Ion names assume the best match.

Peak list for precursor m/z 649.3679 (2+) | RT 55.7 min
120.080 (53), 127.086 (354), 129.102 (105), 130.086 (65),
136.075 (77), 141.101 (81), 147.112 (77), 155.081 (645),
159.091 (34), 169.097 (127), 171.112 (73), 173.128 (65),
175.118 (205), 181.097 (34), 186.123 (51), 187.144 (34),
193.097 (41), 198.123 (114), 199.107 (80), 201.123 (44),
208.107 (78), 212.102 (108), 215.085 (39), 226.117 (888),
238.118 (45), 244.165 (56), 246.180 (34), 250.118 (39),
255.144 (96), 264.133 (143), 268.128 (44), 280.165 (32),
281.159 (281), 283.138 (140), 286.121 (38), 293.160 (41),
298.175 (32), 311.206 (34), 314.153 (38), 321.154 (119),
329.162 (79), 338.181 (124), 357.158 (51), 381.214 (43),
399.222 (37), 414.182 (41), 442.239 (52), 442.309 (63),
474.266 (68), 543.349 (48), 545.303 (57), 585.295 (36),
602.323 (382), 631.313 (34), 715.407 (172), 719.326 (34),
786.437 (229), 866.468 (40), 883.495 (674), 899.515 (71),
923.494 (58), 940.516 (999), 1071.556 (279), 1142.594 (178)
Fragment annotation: 147.112 [y1], 246.180 [y2], 543.349 [y5], 786.437 [y8], 899.515 [y9], 199.107 [b2], 399.222 [b4], 129.102 [y1-H2O], 130.086 [y1-NH3], 181.097 [b2-H2O], 268.128 [b3-H2O], 381.214 [b4-H2O], 171.112 [a2]
Proposed peptide: TPSLLGADTPVVK
Posterior probability: 90%
Modified residues: none
Precursor mass error: -5.9 ppm
Matched intensity: 11%
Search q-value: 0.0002
Protein match: GRB2-associated and regulator of MAPK protein 2 (Garem2, Q6PAJ3)
Protein positions: 602-614
Protein's organism: Mus musculus
Measured neutral mass: 1296.721 Da

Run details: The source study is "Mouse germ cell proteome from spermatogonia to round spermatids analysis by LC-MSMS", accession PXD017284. Biological source: Mus musculus. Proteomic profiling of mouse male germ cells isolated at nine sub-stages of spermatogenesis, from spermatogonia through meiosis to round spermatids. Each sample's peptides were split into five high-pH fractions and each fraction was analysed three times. Conditions of this sample: material: male germ cells; fraction: fraction 3. Enzyme: trypsin. Instrument used: Q Exactive HF. Fragmentation used: HCD.